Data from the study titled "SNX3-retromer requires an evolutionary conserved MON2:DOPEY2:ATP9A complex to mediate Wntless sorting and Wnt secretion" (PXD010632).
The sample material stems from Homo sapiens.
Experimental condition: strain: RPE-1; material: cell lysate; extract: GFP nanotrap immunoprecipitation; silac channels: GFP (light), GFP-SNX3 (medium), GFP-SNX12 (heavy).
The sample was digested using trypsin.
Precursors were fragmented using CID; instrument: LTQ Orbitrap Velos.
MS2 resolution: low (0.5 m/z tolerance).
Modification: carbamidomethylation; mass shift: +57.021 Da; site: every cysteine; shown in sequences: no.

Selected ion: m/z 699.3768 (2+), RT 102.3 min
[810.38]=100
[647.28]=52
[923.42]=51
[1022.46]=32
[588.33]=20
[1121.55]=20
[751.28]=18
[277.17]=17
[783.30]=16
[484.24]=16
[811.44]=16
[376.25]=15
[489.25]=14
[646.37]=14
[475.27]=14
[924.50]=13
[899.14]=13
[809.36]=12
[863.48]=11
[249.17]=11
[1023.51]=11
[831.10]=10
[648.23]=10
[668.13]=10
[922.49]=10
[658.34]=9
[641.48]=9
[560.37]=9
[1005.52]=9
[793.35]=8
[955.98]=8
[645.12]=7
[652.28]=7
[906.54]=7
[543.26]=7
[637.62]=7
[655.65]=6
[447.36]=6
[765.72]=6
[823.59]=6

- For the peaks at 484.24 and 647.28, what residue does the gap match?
  Between the peaks lies a gap of 163.04, matching tyrosine (Y), for which the residue mass is 163.06.

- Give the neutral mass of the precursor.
  1396.739 Da, i.e. (m/z − 1.00728) × 2.

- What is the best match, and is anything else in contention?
  YLVVLYYNANR(+10.01) (prob. 99%)

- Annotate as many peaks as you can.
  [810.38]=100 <y6>
[647.28]=52 <y5>
[923.42]=51 <y7>
[1022.46]=32 <y8>
[588.33]=20 <b5>
[1121.55]=20 <y9>
[751.28]=18 <b6>
[277.17]=17 <b2>
[783.30]=16 <none>
[484.24]=16 <y4>
[811.44]=16 <y6 isotope>
[376.25]=15 <b3>
[489.25]=14 <none>
[646.37]=14 <none>
[475.27]=14 <b4>
[924.50]=13 <y7 isotope>
[899.14]=13 <none>
[809.36]=12 <none>
[863.48]=11 <none>
[249.17]=11 <a2>
[1023.51]=11 <y8 isotope>
[831.10]=10 <none>
[648.23]=10 <y5 isotope>
[668.13]=10 <none>
[922.49]=10 <none>
[658.34]=9 <none>
[641.48]=9 <none>
[560.37]=9 <a5>
[1005.52]=9 <y8-NH3>
[793.35]=8 <y6-NH3>
[955.98]=8 <none>
[645.12]=7 <none>
[652.28]=7 <none>
[906.54]=7 <y7-NH3>
[543.26]=7 <none>
[637.62]=7 <none>
[655.65]=6 <none>
[447.36]=6 <a4>
[765.72]=6 <none>
[823.59]=6 <none>

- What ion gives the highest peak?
  The annotation at m/z 810.38 is y6, which stands for the last 6 residues (YYNANR), charge 1+.

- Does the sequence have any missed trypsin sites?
  The peptide contains none.

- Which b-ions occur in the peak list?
  b2, b3, b4, b5 and b6.